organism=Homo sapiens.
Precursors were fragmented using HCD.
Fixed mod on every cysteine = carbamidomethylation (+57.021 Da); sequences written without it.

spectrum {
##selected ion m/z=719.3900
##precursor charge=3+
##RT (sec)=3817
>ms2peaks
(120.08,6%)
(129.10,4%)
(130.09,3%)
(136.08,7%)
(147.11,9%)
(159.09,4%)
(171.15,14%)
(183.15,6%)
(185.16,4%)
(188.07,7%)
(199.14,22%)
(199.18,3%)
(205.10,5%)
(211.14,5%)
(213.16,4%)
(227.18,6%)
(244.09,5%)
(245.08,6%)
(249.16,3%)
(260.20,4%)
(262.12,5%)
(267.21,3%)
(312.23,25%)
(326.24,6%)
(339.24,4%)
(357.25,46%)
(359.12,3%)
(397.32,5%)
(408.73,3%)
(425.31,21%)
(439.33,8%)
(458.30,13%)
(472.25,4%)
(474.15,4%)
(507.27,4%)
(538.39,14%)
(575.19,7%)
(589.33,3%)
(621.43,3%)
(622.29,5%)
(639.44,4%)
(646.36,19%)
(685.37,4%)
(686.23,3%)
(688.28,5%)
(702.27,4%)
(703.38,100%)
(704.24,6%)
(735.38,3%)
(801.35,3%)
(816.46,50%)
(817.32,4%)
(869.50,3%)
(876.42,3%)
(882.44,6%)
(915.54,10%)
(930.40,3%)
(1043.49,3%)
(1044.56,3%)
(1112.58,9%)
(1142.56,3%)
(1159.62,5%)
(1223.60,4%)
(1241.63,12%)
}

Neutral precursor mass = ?
By the relation M = (m/z − 1.00728) × 3, M is 2155.148 Da.

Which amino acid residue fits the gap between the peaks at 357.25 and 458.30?
The distance between the peaks is 101.05, which fits the residue mass of threonine (T), 101.05.

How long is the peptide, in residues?
20 amino acid residues.

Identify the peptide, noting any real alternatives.
- VVLLLTDDQDEVLGGMTPLK [99%]

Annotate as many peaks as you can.
y1-H2O = 129.10 | y1-NH3 = 130.09 | y1 = 147.11 | a2 = 171.15 | int(PL-CO) = 183.15 | int(VL-CO) = 185.16 | b2 = 199.14 | int(LL-CO) = 199.18 | int(PL) = 211.14 | int(VL) = 213.16 | int(LL) = 227.18 | int(DQ) = 244.09 | int(DE) = 245.08 | y2 = 260.20 | b3 = 312.23 | int(VLL) = 326.24 | y3-H2O = 339.24 | y3 = 357.25 | int(DDQ) = 359.12 | a4 = 397.32 | y8++ = 408.73 | b4 = 425.31 | int(VLLL) = 439.33 | y4 = 458.30 | int(DDQD) = 474.15 | b5 = 538.39 | y5 = 589.33 | b6-H2O = 621.43 | b6 = 639.44 | y6 = 646.36 | y7-H2O = 685.37 | y7 = 703.38 | y8 = 816.46 | b8 = 869.50 | b10 = 1112.58 | b11-H2O = 1223.60 | b11 = 1241.63